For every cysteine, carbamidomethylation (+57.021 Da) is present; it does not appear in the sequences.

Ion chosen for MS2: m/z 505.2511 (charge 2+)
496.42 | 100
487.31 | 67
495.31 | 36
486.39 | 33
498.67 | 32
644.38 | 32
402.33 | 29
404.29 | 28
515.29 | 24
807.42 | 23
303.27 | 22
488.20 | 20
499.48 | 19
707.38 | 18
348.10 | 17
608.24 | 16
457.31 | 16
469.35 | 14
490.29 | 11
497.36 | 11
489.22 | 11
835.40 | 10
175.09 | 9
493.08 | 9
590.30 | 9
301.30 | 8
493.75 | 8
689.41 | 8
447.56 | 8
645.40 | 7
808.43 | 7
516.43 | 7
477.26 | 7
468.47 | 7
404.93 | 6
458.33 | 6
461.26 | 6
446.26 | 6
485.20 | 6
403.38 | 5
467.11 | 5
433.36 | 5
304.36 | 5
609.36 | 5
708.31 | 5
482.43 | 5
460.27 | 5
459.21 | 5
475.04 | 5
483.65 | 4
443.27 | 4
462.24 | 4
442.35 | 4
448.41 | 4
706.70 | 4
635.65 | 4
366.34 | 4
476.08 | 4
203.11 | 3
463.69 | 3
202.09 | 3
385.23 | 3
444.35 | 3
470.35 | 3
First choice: DSYELVQR
Reliability: 0.99
Elemental formula: C43H68N12O16; Error: +0.0 ppm; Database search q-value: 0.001; Protein's organism: Borreliella burgdorferi; Precursor neutral mass: 1008.488 Da; Order not shown by the fragments: D1-S2
Peak identities:
y2 303.27
y3 402.33
y4 515.29
y5 644.38
y6 807.42
y6++ 404.29
b2 203.11
b4 495.31
b5 608.24
b6 707.38
b7 835.40
y3-NH3 385.23
b3-H2O 348.10
b4-H2O 477.26
b5-H2O 590.30
b6-H2O 689.41
y1 or a2 175.09
precursor-H2O++ 496.42
y3 iso1 403.38
y4 iso1 516.43
b5 iso1 609.36
y5 iso1 645.40
b6 iso1 708.31
y6 iso1 808.43

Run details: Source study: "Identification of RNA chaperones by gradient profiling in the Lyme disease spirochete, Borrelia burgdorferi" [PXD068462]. Derived from Borreliella burgdorferi. Conditions of this sample: run type: fraction series; strain: B31-5A4; material: cell lysate; medium: BSK-II medium; extract: glycerol gradient 10-40% fraction; fraction: fraction 7. Digestion of the proteins employed trypsin. These are CID spectra acquired on LTQ Orbitrap Velos. Fragment m/z values are accurate only to about 0.5.